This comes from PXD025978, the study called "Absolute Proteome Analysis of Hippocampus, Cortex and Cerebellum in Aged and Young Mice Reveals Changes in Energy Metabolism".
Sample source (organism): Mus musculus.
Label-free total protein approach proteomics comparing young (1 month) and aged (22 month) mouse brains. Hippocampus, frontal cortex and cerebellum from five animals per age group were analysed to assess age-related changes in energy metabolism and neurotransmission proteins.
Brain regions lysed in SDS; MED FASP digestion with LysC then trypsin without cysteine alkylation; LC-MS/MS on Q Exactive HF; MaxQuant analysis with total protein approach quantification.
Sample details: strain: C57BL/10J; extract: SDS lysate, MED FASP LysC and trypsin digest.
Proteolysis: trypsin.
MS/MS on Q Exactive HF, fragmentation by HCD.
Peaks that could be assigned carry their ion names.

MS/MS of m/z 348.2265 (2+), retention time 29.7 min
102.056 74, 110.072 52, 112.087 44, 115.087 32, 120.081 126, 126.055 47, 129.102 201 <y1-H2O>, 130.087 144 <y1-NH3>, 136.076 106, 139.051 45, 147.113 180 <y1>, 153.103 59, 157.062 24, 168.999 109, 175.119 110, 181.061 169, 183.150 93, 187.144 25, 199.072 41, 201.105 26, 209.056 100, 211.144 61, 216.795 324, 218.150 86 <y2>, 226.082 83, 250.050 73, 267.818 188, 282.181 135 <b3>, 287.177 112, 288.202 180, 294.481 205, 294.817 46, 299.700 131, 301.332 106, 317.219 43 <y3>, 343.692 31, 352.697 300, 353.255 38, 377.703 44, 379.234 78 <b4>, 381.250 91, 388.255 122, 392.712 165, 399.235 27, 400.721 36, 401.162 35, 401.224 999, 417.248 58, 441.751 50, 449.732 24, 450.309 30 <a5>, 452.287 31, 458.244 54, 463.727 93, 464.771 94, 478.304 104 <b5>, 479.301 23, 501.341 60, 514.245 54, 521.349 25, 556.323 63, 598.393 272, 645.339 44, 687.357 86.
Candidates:
1) APLPVAK, probability 0.50
2) PALPVAK, probability 0.20
3) LPVAAPK, probability 0.10